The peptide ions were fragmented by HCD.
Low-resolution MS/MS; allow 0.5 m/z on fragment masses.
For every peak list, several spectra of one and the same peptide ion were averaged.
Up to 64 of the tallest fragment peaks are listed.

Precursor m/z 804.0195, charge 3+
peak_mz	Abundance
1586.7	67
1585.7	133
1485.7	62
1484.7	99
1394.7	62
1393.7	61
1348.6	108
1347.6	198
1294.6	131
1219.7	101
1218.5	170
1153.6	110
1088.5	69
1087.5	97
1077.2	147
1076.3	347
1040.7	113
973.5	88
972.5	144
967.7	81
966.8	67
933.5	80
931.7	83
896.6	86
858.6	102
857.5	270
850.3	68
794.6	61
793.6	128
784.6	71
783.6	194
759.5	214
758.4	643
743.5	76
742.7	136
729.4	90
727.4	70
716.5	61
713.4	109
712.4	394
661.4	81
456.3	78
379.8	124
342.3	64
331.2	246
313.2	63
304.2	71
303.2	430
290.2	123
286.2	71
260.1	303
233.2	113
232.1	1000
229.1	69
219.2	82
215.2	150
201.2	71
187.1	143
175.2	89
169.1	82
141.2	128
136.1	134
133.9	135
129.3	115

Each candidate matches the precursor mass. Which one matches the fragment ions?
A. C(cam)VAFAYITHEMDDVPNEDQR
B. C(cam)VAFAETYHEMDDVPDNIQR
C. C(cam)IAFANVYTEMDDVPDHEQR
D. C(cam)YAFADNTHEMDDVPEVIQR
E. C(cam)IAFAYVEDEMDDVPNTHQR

It's A: C(cam)VAFAYITHEMDDVPNEDQR.

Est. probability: 0.99
Peak annotations:
136.1	Y immonium
175.2	y1
232.1	a2
260.1	b2
286.2	y2-NH3
303.2	y2
313.2	b3-H2O
331.2	b3
379.8	y6(2+)
661.4	y5
712.4	b6
713.4	b6 iso1
742.7	y12(2+)
758.4	y6
759.5	y6 iso1
793.6	y13(2+)
850.3	y14(2+)
857.5	y7
858.6	y7 iso1
931.7	y15(2+)
966.8	y16(2+)
972.5	y8
973.5	y8 iso1
1040.7	y17(2+)
1076.3	y18(2+)
1087.5	y9
1088.5	y9 iso1
1218.5	y10
1219.7	y10 iso1
1347.6	y11
1348.6	y11 iso1
1484.7	y12
1485.7	y12 iso1
1585.7	y13
1586.7	y13 iso1